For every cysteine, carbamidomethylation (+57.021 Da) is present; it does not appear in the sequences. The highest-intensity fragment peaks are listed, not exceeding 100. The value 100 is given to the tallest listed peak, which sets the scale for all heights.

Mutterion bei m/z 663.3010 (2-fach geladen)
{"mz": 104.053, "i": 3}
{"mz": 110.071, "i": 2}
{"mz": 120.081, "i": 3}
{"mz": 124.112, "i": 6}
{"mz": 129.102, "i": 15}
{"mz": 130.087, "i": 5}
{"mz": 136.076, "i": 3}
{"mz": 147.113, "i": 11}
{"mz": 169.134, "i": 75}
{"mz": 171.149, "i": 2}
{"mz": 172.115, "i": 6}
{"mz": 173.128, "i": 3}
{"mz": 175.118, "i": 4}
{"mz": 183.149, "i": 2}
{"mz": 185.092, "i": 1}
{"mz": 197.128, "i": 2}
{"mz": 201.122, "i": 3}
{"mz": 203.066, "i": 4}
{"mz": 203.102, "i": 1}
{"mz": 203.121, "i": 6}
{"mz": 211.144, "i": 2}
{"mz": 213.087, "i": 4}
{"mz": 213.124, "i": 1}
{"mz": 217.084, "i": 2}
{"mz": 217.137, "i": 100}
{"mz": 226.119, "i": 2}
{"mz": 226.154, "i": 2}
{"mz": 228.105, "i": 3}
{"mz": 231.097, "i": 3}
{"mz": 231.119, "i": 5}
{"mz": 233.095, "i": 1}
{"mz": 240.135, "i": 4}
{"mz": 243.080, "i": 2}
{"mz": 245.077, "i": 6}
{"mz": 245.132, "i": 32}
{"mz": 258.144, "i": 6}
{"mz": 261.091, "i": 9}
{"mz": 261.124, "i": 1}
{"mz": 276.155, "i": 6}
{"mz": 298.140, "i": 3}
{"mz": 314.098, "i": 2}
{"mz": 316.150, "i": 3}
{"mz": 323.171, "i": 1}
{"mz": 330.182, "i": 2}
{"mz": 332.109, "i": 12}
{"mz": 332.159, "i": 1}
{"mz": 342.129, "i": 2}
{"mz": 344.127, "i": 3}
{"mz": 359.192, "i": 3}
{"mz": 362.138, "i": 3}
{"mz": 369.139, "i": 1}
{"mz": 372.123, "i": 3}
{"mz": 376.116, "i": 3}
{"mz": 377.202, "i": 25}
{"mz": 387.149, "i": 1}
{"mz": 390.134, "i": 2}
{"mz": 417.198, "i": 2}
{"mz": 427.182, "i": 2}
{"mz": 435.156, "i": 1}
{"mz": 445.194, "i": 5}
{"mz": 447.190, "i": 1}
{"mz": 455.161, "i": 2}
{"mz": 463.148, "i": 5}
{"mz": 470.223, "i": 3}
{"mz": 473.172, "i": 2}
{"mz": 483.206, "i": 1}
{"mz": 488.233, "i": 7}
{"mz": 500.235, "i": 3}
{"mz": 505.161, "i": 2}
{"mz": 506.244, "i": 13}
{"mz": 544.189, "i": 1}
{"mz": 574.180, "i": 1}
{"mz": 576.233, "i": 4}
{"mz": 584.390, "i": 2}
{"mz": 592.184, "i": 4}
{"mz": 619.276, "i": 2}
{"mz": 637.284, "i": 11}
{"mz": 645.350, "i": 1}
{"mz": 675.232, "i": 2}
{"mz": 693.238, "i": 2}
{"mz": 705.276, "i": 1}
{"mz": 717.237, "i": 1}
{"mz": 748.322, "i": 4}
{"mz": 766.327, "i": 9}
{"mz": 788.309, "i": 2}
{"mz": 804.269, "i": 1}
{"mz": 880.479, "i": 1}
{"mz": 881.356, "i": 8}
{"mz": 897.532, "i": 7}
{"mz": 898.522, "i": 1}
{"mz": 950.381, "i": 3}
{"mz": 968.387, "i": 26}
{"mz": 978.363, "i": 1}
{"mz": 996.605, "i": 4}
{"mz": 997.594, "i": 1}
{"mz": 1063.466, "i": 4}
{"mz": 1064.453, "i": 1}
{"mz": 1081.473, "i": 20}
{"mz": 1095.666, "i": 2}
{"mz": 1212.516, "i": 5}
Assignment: IMLSDEMETEK
Estimated probability: 99%
Formula: C54H92N12O22S2 | Monoisotopic mass: 1324.5891 Da | Explained intensity: 67%
What each peak is: immonium M = 104.053, y1-H2O = 129.102, y1-NH3 = 130.087, y1 = 147.113, int LS-CO = 173.128, int LS = 201.122, int SD = 203.066, int ET-CO = 203.102, int ET-H2O = 213.087, a2 = 217.137, int ET = 231.097, int EM-CO = 233.095, int EM-H2O = 243.080, int DE = 245.077, b2 = 245.132, y2-H2O = 258.144, int EM = 261.091, y2 = 276.155, int LSD-H2O = 298.140, int SDE-H2O = 314.098, int LSD = 316.150, int SDE = 332.109, int MET-H2O = 344.127, y3-H2O = 359.192, int MET = 362.138, int EME-H2O = 372.123, int DEM = 376.116, y3 = 377.202, int EME = 390.134, int LSDE = 445.194, int MLSD = 447.190, int SDEM = 463.148, y4-H2O = 488.233, int DEME = 505.161, y4 = 506.244, y5-H2O = 619.276, y5 = 637.284, y6-H2O = 748.322, y6 = 766.327, y7 = 881.356, y8-H2O = 950.381, y8 = 968.387, y9-H2O = 1063.466, y9-NH3 = 1064.453, y9 = 1081.473, y10 = 1212.516

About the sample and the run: Experimental condition: run type: standard. Fragment ions were generated by HCD. The sample consists of synthetic peptides.